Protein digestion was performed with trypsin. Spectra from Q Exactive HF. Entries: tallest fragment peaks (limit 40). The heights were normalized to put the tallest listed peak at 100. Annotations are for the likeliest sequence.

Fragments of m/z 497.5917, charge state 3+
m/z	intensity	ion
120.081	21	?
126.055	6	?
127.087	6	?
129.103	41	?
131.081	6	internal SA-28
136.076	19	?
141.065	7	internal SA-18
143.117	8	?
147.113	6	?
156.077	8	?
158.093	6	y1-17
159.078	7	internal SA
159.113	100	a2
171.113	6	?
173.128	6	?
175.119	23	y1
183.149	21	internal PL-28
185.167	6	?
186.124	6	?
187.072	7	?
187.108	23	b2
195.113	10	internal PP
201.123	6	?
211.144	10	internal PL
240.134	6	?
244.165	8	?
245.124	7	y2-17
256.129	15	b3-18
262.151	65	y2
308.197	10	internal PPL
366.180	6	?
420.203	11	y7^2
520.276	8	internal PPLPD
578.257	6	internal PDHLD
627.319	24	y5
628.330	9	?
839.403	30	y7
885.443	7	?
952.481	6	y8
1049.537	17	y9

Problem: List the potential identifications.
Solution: SVSAPPLPDHLDSR - 99%

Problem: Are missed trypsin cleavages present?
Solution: No.